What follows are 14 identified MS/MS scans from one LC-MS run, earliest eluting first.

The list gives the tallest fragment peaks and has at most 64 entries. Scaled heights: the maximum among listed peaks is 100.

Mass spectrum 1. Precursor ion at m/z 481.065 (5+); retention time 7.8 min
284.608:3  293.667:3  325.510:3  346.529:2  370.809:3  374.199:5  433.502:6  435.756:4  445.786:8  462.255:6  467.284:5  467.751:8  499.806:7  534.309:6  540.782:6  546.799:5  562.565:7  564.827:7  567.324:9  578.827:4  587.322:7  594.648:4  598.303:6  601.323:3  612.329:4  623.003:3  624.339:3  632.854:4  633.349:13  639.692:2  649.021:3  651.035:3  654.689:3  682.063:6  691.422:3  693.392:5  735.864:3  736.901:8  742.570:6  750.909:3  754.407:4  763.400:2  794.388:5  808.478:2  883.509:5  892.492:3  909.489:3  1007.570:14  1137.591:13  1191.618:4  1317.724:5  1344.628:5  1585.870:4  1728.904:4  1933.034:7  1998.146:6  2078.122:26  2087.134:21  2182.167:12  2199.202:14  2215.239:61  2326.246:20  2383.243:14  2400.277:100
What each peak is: 1007.57 = y8+; 632.85 = y10++ +EK; 736.90 = y12++ +AH; 534.31 = y13+++ +K; 2087.13 = y17+; 2215.24 = y18+ +K; 1137.59 = b10+; 624.34 = y10-NH3++; 2326.25 = y19-H2O+
Sequence: GEKSRDKKAHEKVTERRPLH
Probability: 90%
Not ruled out: none
Modifications: none | Calculated monoisotopic mass: 2400.3098 Da | Intensity explained: 27% | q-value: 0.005 | Stretches of unproven order: G1-E2, S4-K7, A9-H10, E11-K12, V13-H20

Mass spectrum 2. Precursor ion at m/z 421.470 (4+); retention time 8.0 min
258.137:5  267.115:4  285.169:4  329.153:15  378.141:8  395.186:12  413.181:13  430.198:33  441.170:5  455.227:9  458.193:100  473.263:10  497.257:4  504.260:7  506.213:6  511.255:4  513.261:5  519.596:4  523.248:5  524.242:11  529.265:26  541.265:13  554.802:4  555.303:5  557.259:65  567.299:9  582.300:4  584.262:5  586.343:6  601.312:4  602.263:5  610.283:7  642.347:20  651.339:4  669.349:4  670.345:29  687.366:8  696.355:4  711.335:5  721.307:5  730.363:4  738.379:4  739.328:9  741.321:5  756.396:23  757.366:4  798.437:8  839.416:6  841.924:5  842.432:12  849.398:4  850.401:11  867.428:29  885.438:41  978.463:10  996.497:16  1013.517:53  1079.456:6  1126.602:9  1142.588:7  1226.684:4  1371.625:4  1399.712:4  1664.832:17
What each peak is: 541.27 = y4+; 669.35 = y5+ +K; 756.40 = y6+ +S; 885.44 = y7+ +E; 1013.52 = y8+ +K; 1126.60 = y9+ +I; 329.15 = b3+ +RDG; 458.19 = b4+ +E; 557.26 = b5+ +V; 670.35 = b6+ +I; 798.44 = b7+ +K; 1142.59 = b10+ +ESK; 1399.71 = b12+ +QE; 523.25 = y4-H2O+; 524.24 = y4-NH3+; 651.34 = y5-H2O+; 738.38 = y6-H2O+; 867.43 = y7-H2O+; 554.80 = y9-H2O++; 555.30 = y9-NH3++; 441.17 = b4-NH3+; 455.23 = b8-H2O++; 996.50 = b9-H2O+; 430.20 = a4+; 529.27 = a5+; 642.35 = a6+; 841.92 = parent++; 258.14 = int. KE; 473.26 = int. KESK
Sequence: RDGEVIKESKQEHK
Probability: 99%
Not ruled out: none
Modifications: none | Calculated monoisotopic mass: 1681.8747 Da | Intensity explained: 71% | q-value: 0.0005 | Protein: Glial fibrillary acidic protein (Gfap, P47819) | Location: 414-427 | Stretches of unproven order: R1-G3, Q11-E12, H13-K14

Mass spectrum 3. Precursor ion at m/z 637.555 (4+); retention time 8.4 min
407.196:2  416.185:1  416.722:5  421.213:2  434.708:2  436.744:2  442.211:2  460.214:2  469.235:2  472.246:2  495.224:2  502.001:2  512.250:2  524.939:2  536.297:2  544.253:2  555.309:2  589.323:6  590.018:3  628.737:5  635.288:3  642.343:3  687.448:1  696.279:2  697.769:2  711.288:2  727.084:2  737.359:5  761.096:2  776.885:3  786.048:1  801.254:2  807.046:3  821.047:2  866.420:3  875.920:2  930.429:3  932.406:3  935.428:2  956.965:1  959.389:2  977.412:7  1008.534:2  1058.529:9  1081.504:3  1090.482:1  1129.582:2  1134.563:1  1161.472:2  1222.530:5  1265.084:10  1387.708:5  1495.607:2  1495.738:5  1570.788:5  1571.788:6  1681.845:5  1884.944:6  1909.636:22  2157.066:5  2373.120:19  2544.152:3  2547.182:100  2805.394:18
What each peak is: 589.32 = y6+; 416.72 = y8++ +DK; 1058.53 = y10+ +PE; 1129.58 = y11+ +A; 737.36 = y14++ +SEK; 1570.79 = y15+ +P; 2157.07 = y20+; 2373.12 = y22+ +TD; 977.41 = b9+; 1161.47 = b11+ +PS; 472.25 = y9-H2O++; 776.89 = y15-H2O++; 1681.85 = y16-NH3+; 416.19 = b8-H2O++; 959.39 = b9-H2O+; 1134.56 = b22-H2O++; 2547.18 = parent+; 1571.79 = y15+ 13C
Sequence: SSTDQKDSQPSEKAPEDKAAKGDK
Probability: 90%
Not ruled out: none
Modifications: none | Calculated monoisotopic mass: 2546.2096 Da | Intensity explained: 55% | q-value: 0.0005 | Protein: Neurofilament heavy polypeptide (Nefh, P16884) | Location: 1049-1072 | Stretches of unproven order: T3-D4, Q5-Q9, E12-K13, P15-E16, D17-K18, A19-K24

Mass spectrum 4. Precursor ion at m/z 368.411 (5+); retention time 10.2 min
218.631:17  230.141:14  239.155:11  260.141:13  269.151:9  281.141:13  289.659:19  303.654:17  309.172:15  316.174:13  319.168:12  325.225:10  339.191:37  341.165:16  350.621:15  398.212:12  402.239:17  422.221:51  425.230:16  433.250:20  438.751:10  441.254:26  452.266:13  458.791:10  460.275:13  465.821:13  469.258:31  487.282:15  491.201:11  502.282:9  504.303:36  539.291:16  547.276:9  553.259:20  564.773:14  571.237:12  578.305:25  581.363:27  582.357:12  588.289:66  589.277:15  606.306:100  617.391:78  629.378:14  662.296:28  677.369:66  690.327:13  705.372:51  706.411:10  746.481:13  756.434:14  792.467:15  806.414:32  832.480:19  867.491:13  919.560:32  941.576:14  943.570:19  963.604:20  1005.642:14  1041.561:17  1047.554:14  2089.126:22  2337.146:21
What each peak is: 504.30 = y4+; 617.39 = y5+ +I; 919.56 = y8+ +SSK; 460.28 = y8++; 422.22 = b3+ +HRQ; 260.14 = b4++ +P; 606.31 = b5+ +S; 303.65 = b5++; 705.37 = b6+ +V; 806.41 = b7+ +T; 547.28 = b10++ +ISS; 230.14 = y2-H2O+; 487.28 = y4-NH3+; 588.29 = b5-H2O+; 589.28 = b5-NH3+; 578.31 = a5+; 677.37 = a6+
Sequence: HRQPSVTISSKIQKTK
Probability: 99%
Not ruled out: none
Modifications: none | Calculated monoisotopic mass: 1837.0534 Da | Intensity explained: 46% | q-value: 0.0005 | Protein: Neurofilament medium polypeptide (Nefm, P12839) | Location: 425-440 | Stretches of unproven order: H1-Q3, Q13-K16

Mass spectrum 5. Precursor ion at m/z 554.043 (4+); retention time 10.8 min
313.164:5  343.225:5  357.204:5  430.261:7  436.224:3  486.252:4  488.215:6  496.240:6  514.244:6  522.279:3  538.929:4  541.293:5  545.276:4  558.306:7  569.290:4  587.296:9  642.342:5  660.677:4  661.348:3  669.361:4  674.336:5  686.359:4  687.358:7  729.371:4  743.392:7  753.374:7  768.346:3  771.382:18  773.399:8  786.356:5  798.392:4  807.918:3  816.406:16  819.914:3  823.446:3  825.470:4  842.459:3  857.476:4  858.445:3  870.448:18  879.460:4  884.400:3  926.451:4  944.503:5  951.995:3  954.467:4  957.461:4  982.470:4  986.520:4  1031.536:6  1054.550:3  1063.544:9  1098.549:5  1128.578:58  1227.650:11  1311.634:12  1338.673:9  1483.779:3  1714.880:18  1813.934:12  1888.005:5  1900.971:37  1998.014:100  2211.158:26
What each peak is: 343.23 = y3+ +PVK; 430.26 = y4+ +S; 558.31 = y5+ +Q; 687.36 = y6+ +E; 816.41 = y7+ +E; 944.50 = y8+ +K; 1031.54 = y9+ +S; 1128.58 = y10+ +P; 1227.65 = y11+ +V; 1714.88 = y15+; 1813.93 = y16+ +V; 1900.97 = y17+ +S; 1998.01 = y18+ +P; 1063.54 = y19++ +K; 729.37 = b7+; 857.48 = b8+ +K; 986.52 = b9+ +E; 541.29 = y5-NH3+; 669.36 = y6-H2O+; 798.39 = y7-H2O+; 1338.67 = y12-H2O+; 1054.55 = y19-H2O++; 819.91 = b15-NH3++; 357.20 = int. KEV; 486.25 = int. EKEV; 514.24 = int. PSVTE; 642.34 = int. PSVTEK
Sequence: SKPSVTEKEVPSKEEQSPVK
Probability: 99%
Not ruled out: none
Modifications: none | Calculated monoisotopic mass: 2212.1587 Da | Intensity explained: 62% | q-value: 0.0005 | Protein: Microtubule-associated protein 1B (Map1b, P15205) | Location: 598-617 | Stretches of unproven order: T6-E7, P18-K20

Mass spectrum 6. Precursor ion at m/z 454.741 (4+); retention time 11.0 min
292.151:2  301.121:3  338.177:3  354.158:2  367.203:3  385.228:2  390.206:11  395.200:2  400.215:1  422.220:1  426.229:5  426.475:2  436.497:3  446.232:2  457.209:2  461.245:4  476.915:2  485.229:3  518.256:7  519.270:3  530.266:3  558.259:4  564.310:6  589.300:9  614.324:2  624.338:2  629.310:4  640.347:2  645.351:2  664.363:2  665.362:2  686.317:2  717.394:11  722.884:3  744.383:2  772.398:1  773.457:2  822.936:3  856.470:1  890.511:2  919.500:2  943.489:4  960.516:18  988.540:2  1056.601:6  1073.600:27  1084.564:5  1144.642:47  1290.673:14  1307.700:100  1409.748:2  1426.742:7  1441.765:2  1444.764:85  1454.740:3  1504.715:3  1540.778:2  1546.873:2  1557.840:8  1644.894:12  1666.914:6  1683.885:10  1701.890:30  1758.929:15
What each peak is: 390.21 = y4+; 461.25 = y5+ +A; 518.26 = y6+ +G; 589.30 = y7+ +A; 717.39 = y8+ +K; 960.52 = y10+ +SR; 1073.60 = y11+ +L; 1144.64 = y12+ +A; 1307.70 = y13+ +Y; 1444.76 = y14+ +H; 722.88 = y14++; 1557.84 = y15+ +L; 1644.89 = y16+ +S; 822.94 = y16++; 1701.89 = y17+ +G; 426.23 = y17++++; 1758.93 = y18+ +G; 614.32 = b12++; 1426.74 = b15+ +AGA; 1540.78 = b17+ +GG; 856.47 = y9-NH3+; 1056.60 = y11-NH3+; 564.31 = y12-NH3++; 1290.67 = y13-NH3+; 645.35 = y13-H2O++; 1683.89 = y17-H2O+; 301.12 = int. HY; 338.18 = int. SLH; 395.20 = int. GSLH; 426.48 = y17++++ 13C
Sequence: GGGSLHYALSRKAGAGGTR
Probability: 99%
Not ruled out: none
Modifications: none | Calculated monoisotopic mass: 1814.9500 Da | Intensity explained: 85% | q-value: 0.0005 | Protein: Neurofilament heavy polypeptide (Nefh, P16884) | Location: 20-38 | Stretches of unproven order: S10-R11, T18-R19

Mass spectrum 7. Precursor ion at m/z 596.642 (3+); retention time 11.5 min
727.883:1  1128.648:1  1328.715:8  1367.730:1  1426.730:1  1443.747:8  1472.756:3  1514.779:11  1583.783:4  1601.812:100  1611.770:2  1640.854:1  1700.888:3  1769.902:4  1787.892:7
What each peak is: 1128.65 = y10+; 1328.72 = y12+ +AE; 1443.75 = y13+ +D; 1514.78 = y14+ +A; 1601.81 = y15+ +S; 1700.89 = y16+ +V; 1640.85 = b16+; 1426.73 = y13-NH3+; 1583.78 = y15-H2O+; 1787.89 = parent+
Sequence: SVSADAEVARRKSVPSE
Probability: 90%
Not ruled out: none
Modifications: none | Calculated monoisotopic mass: 1786.9173 Da | Intensity explained: 93% | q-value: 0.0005 | Protein: Microtubule-associated protein 2 (Map2, P15146) | Location: 825-841 | Stretches of unproven order: A6-E7, V8-S16

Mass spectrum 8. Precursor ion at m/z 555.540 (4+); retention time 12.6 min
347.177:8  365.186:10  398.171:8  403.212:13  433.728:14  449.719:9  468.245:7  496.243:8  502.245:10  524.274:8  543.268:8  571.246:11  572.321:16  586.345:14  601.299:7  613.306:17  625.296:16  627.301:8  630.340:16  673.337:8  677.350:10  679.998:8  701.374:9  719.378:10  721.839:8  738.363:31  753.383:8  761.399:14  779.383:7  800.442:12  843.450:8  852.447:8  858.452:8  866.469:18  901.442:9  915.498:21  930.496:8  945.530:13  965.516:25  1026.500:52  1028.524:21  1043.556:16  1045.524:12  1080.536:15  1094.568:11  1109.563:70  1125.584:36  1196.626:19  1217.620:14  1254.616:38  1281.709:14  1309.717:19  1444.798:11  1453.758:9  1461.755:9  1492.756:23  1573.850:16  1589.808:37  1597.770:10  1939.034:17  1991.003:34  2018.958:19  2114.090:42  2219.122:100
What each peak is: 738.36 = y6+; 866.47 = y7+ +K; 433.73 = y7++; 965.52 = y8+ +V; 1094.57 = y9+ +E; 1492.76 = y14+; 1589.81 = y15+ +P; 365.19 = b3+ +NIH; 502.25 = b4+ +H; 630.34 = b5+ +K; 449.72 = b9++; 1026.50 = b10+ +Q; 1125.58 = b11+ +V; 1254.62 = b12+ +E; 677.35 = b13++ +V; 1939.03 = b18+; 347.18 = b3-H2O+; 613.31 = b5-NH3+; 2219.12 = parent+; 403.21 = int. HHK; 496.24 = int. PGGGQV
Sequence: NIHHKPGGGQVEVKSEKLDF
Probability: 99%
Not ruled out: none
Modifications: none | Calculated monoisotopic mass: 2218.1495 Da | Intensity explained: 45% | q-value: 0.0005 | Stretches of unproven order: N1-H3, S15-L18, D19-F20

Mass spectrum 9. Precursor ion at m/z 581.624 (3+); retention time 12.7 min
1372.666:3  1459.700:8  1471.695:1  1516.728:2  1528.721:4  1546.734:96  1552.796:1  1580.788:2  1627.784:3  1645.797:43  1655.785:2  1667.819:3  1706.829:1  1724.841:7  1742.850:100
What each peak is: 1372.67 = y13+; 1459.70 = y14+ +S; 1546.73 = y15+ +S; 1645.80 = y16+ +V; 1580.79 = b15+; 1667.82 = b16+ +S; 1528.72 = y15-H2O+; 1627.78 = y16-H2O+; 1552.80 = a15+; 1742.85 = parent+
Sequence: PVSSSLSVRRSYSSSSG
Probability: 90%
Not ruled out: none
Modifications: none | Calculated monoisotopic mass: 1741.8595 Da | Intensity explained: 95% | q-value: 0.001 | Protein: Neurofilament light polypeptide (Nefl, P19527) | Location: 46-62 | Stretches of unproven order: S5-S15

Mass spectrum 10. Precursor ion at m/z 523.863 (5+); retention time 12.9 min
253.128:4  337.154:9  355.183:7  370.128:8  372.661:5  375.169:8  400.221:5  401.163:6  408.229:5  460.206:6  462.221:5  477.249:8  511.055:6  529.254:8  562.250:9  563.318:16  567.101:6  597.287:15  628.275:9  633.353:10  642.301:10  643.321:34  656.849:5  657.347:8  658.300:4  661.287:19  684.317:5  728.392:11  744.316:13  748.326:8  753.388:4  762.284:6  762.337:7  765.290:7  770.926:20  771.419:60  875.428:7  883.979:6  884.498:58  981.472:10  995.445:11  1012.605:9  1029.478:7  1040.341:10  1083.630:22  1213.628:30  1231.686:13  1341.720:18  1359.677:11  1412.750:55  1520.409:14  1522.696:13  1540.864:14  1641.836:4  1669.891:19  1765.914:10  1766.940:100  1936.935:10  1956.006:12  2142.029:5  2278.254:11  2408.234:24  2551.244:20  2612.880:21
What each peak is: 253.13 = y2+ +PH; 643.32 = y5+ +ARY; 771.42 = y6+ +K; 884.50 = y7+ +L; 1012.61 = y8+ +K; 1083.63 = y9+ +A; 1341.72 = y11+ +EE; 1412.75 = y12+ +A; 1540.86 = y13+ +K; 770.93 = y13++; 1669.89 = y14+ +E; 1766.94 = y15+ +P; 883.98 = y15++; 1213.63 = y21++; 661.29 = b5+; 762.34 = b6+ +T; 2408.23 = y21-H2O+; 370.13 = b3-CH4SO+; 597.29 = b5-CH4SO+; 744.32 = b6-H2O+; 372.66 = b6-H2O++; 401.16 = int. AEEA; 684.32 = int. PEKAEE
Sequence: (+42.01)-M(+15.99)EDKVTSPEKAEEAKLKARYPH
Probability: 99%
Not ruled out: none
Modifications: acetylation on the N-terminus and oxidation on M1 | Calculated monoisotopic mass: 2614.3061 Da | Intensity explained: 60% | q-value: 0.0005 | Stretches of unproven order: E2-V5, A18-Y20, P21-H22

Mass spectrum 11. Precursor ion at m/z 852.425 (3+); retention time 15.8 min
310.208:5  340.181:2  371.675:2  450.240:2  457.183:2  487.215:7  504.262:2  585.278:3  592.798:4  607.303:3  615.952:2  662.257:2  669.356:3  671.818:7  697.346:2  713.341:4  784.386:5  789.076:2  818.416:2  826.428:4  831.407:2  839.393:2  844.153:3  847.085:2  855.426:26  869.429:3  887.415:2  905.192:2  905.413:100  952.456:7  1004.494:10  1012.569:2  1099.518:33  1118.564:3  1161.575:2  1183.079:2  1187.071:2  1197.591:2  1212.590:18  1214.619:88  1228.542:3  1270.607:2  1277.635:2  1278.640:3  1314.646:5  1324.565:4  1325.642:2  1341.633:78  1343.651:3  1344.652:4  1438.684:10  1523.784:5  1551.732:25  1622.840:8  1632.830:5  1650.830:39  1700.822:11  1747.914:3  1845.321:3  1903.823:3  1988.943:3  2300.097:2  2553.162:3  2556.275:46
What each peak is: 905.41 = y8+; 1004.49 = y9+ +V; 1214.62 = y11+ +PL; 1343.65 = y12+ +E; 1700.82 = y15+ +PM(+15.99)I; 2300.10 = y20+; 669.36 = b6+; 784.39 = b7+ +D; 855.43 = b8+ +A; 952.46 = b9+ +P; 1099.52 = b10+ +M(+15.99); 1212.59 = b11+ +I; 1341.63 = b12+ +E; 1438.68 = b13+ +P; 1551.73 = b14+ +L; 1650.83 = b15+ +V; 1747.91 = b16+ +P; 887.42 = y8-H2O+; 1197.59 = y11-NH3+; 1325.64 = y12-H2O+; 1277.64 = b12-CH4SO+; 1632.83 = b15-H2O+; 1988.94 = b18-NH3+; 1523.78 = a14+; 1622.84 = a15+; 310.21 = int. PLV; 340.18 = int. IEP; 457.18 = int. PEET; 487.22 = int. PM(+15.99)IE; 585.28 = int. PEETK; 697.35 = int. PM(+15.99)IEPL; 713.34 = int. PEETKQ; 1278.64 = b12-CH4SO+ 13C; 1344.65 = y12+ 13C
Sequence: LAARQEDAPM(+15.99)IEPLVPEETKQSS
Probability: 99%
Not ruled out: none
Modifications: oxidation on M10 | Calculated monoisotopic mass: 2554.2585 Da | Intensity explained: 81% | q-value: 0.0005 | Protein: Erythrocyte membrane protein band 4.1-like 3 (Epb41l3, A6KF70) | Location: 782-804 | Stretches of unproven order: L1-A3, R4-E6, E17-S23

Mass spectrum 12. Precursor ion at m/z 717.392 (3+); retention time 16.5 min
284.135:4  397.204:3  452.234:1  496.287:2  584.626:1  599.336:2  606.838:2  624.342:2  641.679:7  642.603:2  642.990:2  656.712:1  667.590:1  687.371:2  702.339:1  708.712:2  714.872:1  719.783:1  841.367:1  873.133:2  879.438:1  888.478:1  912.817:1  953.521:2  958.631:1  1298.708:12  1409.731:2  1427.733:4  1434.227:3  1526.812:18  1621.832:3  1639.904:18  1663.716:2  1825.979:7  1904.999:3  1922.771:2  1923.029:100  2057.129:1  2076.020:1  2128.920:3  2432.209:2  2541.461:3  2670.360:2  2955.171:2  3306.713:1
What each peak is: 1298.71 = y12+; 1427.73 = y13+ +E; 1526.81 = y14+ +V; 1639.90 = y15+ +I; 1825.98 = y16+ +W; 1923.03 = y17+ +P; 641.68 = y17+++; 624.34 = b5+; 1409.73 = y13-H2O+; 1905.00 = y17-H2O+; 953.52 = y17-NH3++; 284.14 = int. PW; 496.29 = int. PWIV
Sequence: NLPWIVEPGQEAKRGINTK
Probability: 90%
Not ruled out: none
Modifications: none | Calculated monoisotopic mass: 2149.1644 Da | Intensity explained: 77% | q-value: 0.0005 | Protein: Ankyrin repeat and sterile alpha motif domain-containing protein 1B (Anks1b, P0C6S7) | Location: 1236-1254 | Stretches of unproven order: N1-L2, P8-K19

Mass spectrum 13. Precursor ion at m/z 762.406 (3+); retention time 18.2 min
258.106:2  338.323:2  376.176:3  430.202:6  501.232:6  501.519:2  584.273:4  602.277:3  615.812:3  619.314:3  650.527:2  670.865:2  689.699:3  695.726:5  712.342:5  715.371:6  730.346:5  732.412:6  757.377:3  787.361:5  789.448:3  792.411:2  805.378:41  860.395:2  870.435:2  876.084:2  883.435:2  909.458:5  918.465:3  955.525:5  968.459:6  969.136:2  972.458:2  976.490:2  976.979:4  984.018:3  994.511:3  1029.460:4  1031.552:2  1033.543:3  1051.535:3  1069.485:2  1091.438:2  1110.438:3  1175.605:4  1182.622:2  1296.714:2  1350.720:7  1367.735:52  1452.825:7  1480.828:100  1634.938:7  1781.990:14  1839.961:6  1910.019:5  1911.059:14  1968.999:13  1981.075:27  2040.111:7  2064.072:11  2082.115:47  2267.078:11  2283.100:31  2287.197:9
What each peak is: 376.18 = y4+; 805.38 = y8+; 918.47 = y9+ +I; 1031.55 = y10+ +L; 1367.74 = b14+; 1480.83 = b15+ +I; 789.45 = b16++ +P; 1634.94 = b17+ +G; 1781.99 = b18+ +F; 1910.02 = b19+ +Q; 955.53 = b19++; 1981.08 = b20+ +A; 2082.12 = b21+ +T; 787.36 = y8-H2O+; 1969.00 = y20-H2O+; 619.31 = b13-NH3++; 1350.72 = b14-NH3+; 732.41 = b15-NH3++; 2064.07 = b21-H2O+; 1452.83 = a15+; 430.20 = int. PGFQ
Sequence: GKLPEKLGGSAESLIPGFQATQG
Probability: 90%
Not ruled out: none
Modifications: none | Calculated monoisotopic mass: 2284.2063 Da | Intensity explained: 66% | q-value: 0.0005 | Stretches of unproven order: G1-S13, Q22-G23

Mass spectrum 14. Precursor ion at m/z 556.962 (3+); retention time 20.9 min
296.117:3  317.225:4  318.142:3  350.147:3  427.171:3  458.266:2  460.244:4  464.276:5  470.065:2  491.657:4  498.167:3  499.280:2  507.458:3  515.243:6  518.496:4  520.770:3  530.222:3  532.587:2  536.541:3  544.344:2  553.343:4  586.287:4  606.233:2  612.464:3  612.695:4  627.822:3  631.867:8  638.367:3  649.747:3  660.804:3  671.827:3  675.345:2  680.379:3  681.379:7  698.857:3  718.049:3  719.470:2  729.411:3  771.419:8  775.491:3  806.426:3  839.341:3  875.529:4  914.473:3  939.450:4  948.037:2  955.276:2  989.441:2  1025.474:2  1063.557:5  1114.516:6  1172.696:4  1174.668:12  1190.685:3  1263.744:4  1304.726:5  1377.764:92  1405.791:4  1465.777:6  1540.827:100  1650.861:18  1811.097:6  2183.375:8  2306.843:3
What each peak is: 317.23 = y3+ +KLG; 464.28 = y4+ +F; 631.87 = y12++; 1377.76 = y13+ +D; 1540.83 = y14+ +Y; 806.43 = y15++ +A; 606.23 = b6+; 775.49 = y7-NH3+; 1174.67 = y11-NH3+; 680.38 = y13-H2O++
Sequence: GAYDAQGTLSKIFKLG
Probability: 90%
Not ruled out: none
Modifications: none | Calculated monoisotopic mass: 1667.8883 Da | Intensity explained: 52% | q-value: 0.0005 | Protein: Myelin basic protein (Mbp, P02688) | Location: 167-182 | Stretches of unproven order: A5-Q6, G7-I12, K14-G16

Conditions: Species of origin: Rattus norvegicus. Fast-scan cyclic voltammetry at carbon microelectrodes was used to co-detect dopamine and met-enkephalin release in rat striatal slices under electrical stimulation of varying parameters. Peptides released from slices were captured on C18 microbeads and analysed by mass spectrometry to validate the enkephalin signals. Sample conditions: material: striatal slice releasate; extract: C18 microbead capture. Keep in mind that nobody digested this sample with a protease before measuring it. Instrument of acquisition: timsTOF Pro 2.